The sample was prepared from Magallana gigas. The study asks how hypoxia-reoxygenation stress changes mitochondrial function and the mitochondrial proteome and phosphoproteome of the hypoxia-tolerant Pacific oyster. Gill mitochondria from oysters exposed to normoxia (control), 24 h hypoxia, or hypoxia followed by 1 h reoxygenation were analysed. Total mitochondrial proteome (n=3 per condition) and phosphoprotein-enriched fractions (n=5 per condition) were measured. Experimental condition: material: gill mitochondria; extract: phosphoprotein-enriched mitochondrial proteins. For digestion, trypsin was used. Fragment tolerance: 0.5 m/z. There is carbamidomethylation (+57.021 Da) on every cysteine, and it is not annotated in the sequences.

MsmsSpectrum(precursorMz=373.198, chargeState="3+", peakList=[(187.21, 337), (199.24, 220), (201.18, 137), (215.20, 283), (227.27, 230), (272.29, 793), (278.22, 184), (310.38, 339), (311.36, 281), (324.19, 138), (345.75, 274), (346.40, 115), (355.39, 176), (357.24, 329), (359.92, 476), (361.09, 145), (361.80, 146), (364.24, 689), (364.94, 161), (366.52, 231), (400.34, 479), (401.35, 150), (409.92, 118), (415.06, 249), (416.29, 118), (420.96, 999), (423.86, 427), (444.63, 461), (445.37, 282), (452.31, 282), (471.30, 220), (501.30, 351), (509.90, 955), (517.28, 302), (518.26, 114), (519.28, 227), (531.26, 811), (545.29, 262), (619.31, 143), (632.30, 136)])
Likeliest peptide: VDREFAQPR
Estimated confidence: 90%
Modified residues: none; Matched intensity: 36%; Cleavages seen: 5 of 8; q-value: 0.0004
Assignments:
272.29  y2
400.34  y3
471.30  y4
452.31  y7²⁺
509.90  y8²⁺
215.20  b2
324.19  b5²⁺
359.92  b6²⁺
423.86  b7²⁺
187.21  a2
401.35  y3 13C